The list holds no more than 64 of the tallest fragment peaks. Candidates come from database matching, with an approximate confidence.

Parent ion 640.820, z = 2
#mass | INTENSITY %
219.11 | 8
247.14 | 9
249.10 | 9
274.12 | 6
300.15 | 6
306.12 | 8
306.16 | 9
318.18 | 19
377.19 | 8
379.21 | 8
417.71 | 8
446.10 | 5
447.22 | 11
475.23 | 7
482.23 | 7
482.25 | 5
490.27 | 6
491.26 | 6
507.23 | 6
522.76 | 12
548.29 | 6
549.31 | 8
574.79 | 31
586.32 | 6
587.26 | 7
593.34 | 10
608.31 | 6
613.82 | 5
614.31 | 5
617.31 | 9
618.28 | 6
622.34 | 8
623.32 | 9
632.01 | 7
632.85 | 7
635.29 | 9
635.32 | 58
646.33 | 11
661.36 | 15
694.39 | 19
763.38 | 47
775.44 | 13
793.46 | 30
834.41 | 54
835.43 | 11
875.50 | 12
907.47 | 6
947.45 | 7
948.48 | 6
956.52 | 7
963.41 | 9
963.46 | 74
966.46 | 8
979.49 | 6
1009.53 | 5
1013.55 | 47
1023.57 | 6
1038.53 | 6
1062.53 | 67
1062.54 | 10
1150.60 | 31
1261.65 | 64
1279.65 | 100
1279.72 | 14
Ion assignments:
306.16	y2
548.29	y4
635.32	y5
763.38	y6
834.41	y7
417.71	y7++
963.46	y8
482.23	y8++
1062.53	y9
219.11	b2
318.18	b3
447.22	b4
646.33	b6
617.31	y5-H2O
618.28	y5-NH3
522.76	y9-H2O++
300.15	VEA internal
ID: AFVEAQSELMR, 99%
Theoretical neutral mass: 1279.6231 Da; Share of listed intensity explained: 39%; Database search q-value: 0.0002; Protein's organism: Caulobacter vibrioides; Residues the ladder does not order: A1-F2, E8-L9, M10-R11

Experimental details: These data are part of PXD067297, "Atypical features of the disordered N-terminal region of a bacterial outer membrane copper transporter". The sample material stems from Caulobacter vibrioides NA1000. Recorded for this sample: strain: NA1000; medium: PYE. The peptides result from digestion with trypsin. Acquisition instrument: timsTOF Pro.